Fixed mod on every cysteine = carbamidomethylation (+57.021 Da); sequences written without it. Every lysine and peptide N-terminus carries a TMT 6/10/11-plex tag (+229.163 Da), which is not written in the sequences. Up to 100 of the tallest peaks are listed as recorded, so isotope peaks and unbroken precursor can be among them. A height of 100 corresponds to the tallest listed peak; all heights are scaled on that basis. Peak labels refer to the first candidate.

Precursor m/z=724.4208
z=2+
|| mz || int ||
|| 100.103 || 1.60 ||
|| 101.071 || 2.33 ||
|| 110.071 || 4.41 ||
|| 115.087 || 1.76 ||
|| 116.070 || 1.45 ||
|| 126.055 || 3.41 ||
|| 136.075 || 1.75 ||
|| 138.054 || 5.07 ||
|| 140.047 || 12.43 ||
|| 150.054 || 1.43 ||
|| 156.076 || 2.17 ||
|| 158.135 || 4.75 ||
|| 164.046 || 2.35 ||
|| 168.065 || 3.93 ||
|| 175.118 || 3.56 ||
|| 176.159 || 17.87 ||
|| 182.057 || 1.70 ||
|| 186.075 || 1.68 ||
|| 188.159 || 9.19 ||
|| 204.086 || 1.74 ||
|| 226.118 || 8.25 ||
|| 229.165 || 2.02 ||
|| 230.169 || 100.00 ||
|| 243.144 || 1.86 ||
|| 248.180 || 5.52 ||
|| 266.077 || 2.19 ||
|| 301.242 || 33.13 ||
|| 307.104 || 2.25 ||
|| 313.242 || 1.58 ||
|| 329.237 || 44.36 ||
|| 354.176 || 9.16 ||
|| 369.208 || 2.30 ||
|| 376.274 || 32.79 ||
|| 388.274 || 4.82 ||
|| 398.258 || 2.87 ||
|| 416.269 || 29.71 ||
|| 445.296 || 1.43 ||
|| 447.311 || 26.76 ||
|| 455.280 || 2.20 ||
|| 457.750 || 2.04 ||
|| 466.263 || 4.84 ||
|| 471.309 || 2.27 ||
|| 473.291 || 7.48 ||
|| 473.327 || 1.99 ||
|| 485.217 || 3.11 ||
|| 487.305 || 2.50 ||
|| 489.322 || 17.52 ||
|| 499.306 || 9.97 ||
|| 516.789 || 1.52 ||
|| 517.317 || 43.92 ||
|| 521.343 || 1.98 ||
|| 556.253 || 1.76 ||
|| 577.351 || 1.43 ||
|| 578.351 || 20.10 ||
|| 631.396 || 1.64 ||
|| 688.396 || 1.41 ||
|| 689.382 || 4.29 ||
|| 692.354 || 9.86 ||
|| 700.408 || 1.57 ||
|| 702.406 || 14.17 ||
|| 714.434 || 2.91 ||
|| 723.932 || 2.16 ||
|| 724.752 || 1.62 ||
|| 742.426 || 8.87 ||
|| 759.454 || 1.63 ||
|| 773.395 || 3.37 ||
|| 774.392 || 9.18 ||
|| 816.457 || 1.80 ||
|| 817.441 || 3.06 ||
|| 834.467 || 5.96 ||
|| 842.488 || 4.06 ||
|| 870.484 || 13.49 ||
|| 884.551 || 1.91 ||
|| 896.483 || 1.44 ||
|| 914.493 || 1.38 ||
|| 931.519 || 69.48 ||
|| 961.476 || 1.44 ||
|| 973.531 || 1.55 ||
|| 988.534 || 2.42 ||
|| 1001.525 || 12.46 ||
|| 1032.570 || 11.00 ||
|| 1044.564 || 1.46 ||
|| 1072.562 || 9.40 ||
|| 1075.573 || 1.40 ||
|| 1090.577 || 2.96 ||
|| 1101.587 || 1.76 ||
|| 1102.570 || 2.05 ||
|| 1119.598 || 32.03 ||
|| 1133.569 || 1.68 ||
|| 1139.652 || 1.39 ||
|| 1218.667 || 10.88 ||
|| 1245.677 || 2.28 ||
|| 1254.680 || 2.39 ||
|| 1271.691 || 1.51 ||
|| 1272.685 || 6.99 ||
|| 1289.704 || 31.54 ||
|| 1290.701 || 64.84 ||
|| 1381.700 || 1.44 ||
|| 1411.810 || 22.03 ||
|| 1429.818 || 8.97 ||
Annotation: intact tag = 230.17, y(6) = 931.52, b(1) = 329.24, b(3) = 517.32, a(1) = 301.24, y(1) = 376.27, y(8) = 1119.60, b(2) = 416.27, y(2) = 447.31, y(3) = 578.35, a(3) = 489.32, b(6) = 870.48, b(7) = 1001.53, y(7) = 1032.57, b(3)-H2O = 499.31, b(8) = 1072.56, int(PQQ) = 354.18, b(5) = 742.43, int(PQ) = 226.12, y(5) = 834.47, y(6)++ = 466.26, a(2) = 388.27, y(4)-NH3 = 689.38, a(6) = 842.49, int(PQQM) = 485.22, y(5)-NH3 = 817.44, a(5) = 714.43, b(2)-H2O = 398.26, immonium Q = 101.07, y(8)-NH3 = 1102.57, y(6)-NH3++ = 457.75, int(PQQMA) = 556.25, y(8)-H2O = 1101.59, a(7) = 973.53, y(7)++ = 516.79, a(8) = 1044.56, y(4)-H2O = 688.40, y(6)-NH3 = 914.49
Sequences that fit:
- VSTPQQMAK: 0.99
Mods: only the fixed ones
Molecular formula: C57[13C]8H112N14[15N]2O18S
Calculated monoisotopic mass: 1446.8270 Da
Error: +0.0 ppm
Matched intensity: 64%
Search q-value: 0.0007
Measured neutral mass: 1446.827 Da

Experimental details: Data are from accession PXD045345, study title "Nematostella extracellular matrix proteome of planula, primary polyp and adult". The sample comes from Nematostella vectensis. Conditions of this sample: material: decellularized mesoglea (extracellular matrix). Peptides were produced with trypsin as the protease. Which instrument? Q Exactive.